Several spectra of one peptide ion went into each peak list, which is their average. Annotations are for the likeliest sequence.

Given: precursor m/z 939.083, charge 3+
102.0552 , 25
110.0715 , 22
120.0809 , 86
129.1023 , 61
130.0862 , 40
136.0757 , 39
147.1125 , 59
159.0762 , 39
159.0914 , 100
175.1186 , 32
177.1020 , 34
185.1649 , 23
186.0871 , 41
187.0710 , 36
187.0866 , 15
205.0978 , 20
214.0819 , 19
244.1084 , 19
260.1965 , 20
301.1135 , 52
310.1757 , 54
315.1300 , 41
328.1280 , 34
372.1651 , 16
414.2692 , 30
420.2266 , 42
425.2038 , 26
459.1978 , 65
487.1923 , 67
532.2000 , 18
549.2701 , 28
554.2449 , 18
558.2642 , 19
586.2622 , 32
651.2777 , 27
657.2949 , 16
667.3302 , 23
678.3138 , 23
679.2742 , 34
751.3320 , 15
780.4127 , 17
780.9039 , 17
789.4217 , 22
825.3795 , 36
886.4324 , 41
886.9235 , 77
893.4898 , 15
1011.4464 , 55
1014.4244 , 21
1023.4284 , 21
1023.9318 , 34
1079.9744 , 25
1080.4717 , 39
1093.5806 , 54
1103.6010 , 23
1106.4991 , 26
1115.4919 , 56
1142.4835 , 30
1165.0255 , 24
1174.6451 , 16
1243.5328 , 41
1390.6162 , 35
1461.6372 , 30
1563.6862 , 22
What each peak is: [(147.1125, "y(1)"), (260.1965, "y(2)"), (420.2266, "y(3)"), (549.2701, "y(4)"), (678.3138, "y(5)"), (825.3795, "y(6)"), (1011.4464, "y(8)"), (1142.4835, "y(9)"), (1243.5328, "y(10)"), (1461.6372, "y(12)"), (1023.4284, "y(18)^2"), (1079.9744, "y(19)^2"), (1115.4919, "y(20)^2"), (1165.0255, "y(21)^2"), (187.0710, "b(2)"), (301.1135, "b(4)"), (487.1923, "b(5)"), (586.2622, "b(6)"), (657.2949, "b(7)"), (129.1023, "y(1)-H2O"), (130.0862, "y(1)-NH3"), (1014.4244, "y(18)-H2O^2"), (159.0762, "a(2)"), (459.1978, "a(5)"), (558.2642, "a(6)"), (186.0871, "int AGG"), (244.1084, "int GW"), (372.1651, "int AGGW"), (532.2000, "int EEC[Carbamidomethyl]L"), (102.0552, "immonium E"), (110.0715, "immonium H"), (120.0809, "immonium F"), (159.0914, "immonium W"), (1023.9318, "y(18)^2 M+1"), (1080.4717, "y(19)^2 M+1")]
Peptide: DAGGWVALGSDSHTAFTMGEFEEC[Carbamidomethyl]LK
Probability correct: 99%
Modified residues: carbamidomethylation on C24
Elemental formula: C122H179N31O42S2
Share of listed intensity explained: 61%
Backbone bonds with an ion: 16 of 25
Organism: Escherichia coli

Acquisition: Sample source (organism): Escherichia coli. Fragmentation type: HCD.